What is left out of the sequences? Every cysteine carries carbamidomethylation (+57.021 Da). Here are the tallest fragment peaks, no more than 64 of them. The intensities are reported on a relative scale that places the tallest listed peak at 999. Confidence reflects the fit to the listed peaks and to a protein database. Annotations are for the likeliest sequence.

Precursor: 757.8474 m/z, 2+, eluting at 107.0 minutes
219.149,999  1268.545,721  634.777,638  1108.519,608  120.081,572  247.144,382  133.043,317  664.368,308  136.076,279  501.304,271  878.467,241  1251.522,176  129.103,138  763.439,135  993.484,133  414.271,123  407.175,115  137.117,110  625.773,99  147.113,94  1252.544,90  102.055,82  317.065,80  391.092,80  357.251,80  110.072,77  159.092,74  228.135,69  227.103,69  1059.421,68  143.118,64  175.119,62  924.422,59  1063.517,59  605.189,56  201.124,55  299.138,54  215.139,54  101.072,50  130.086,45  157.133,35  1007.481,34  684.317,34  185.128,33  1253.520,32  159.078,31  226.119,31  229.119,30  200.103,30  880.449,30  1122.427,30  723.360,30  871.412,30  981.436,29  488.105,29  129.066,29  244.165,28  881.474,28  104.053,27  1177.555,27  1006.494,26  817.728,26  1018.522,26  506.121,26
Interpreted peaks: 219.15 is a(2) | 1268.55 is y(11) | 634.78 is y(11)++ | 1108.52 is y(10) | 120.08 is immonium F | 247.14 is b(2) | 133.04 is immonium C(cam) | 664.37 is y(6) | 136.08 is immonium Y | 501.30 is y(5) | 878.47 is y(8) | 1251.52 is y(11)-NH3 | 129.10 is y(1)-H2O | 763.44 is y(7) | 993.48 is y(9) | 414.27 is y(4) | 407.18 is b(3) | 625.77 is y(11)-H2O++ | 147.11 is y(1) | 391.09 is internal-CN[Deamidated]D | 357.25 is y(3) | 130.09 is y(1)-NH3 | 684.32 is y(12)++ | 506.12 is internal-CN[Deamidated]DD
Putative peptide: FVCN[Deamidated]DDVYSGPLK - near certain, 99%
Modified residues: deamidation on N4 | Chemical formula: C67H99N15O23S | Precursor mass error: +2.9 ppm | Share of listed intensity explained: 78% | Backbone bonds with an ion: 11 of 12 | Source protein: Cation-independent mannose-6-phosphate receptor (IGF2R, P11717) | Location: 1040-1052 | Taxon: Homo sapiens

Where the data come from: The origin of the sample is Homo sapiens. Experimental condition: material: FFPE prostate tissue; extract: whole cell protein extract; method: super-SILAC spike-in, SAX fractionation, Q Exactive. For digestion, trypsin was used. Fragmentation was done with HCD.